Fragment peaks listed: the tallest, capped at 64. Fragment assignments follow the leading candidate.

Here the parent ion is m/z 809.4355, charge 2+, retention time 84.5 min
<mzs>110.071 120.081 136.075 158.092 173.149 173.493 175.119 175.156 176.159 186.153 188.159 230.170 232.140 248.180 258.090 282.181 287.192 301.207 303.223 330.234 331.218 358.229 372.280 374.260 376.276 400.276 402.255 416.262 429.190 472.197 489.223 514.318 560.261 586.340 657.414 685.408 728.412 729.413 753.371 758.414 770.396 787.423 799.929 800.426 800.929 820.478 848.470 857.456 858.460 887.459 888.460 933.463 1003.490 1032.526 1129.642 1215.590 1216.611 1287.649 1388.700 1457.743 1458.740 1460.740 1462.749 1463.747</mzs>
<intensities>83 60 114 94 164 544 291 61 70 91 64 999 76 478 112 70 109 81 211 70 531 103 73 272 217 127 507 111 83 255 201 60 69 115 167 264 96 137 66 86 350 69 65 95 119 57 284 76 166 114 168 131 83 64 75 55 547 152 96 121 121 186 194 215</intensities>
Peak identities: 175.119 y1 | 232.140 y2 | 489.223 y4 | 560.261 y5 | 770.396 y7 | 933.463 y8 | 1032.526 y9 | 1216.611 y11 | 1287.649 y12 | 331.218 b1 | 402.255 b2 | 586.340 b4 | 685.408 b5 | 848.470 b6 | 1129.642 b9 | 158.092 y1-NH3 | 472.197 y4-NH3 | 753.371 y7-NH3 | 303.223 a1 | 374.260 a2 | 657.414 a5 | 820.478 a6 | 800.426 parent-H2O++ | 800.929 parent-NH3++ | 258.090 int. PC[+57.0215] | 282.181 int. PLA | 136.075 imm(Y) | 230.170 intact tag
Putative peptide: [+229.1629]-TAPSVYPLAPC[+57.0215]GR - near certain, 99%
Precursor error: +1.0 ppm
Intensity explained: 57%
Bonds covered: 9 of 12

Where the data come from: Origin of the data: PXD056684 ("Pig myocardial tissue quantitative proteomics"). The material is from Sus scrofa domesticus. Proteolysis was carried out with trypsin. Acquisition: HCD on Orbitrap Fusion.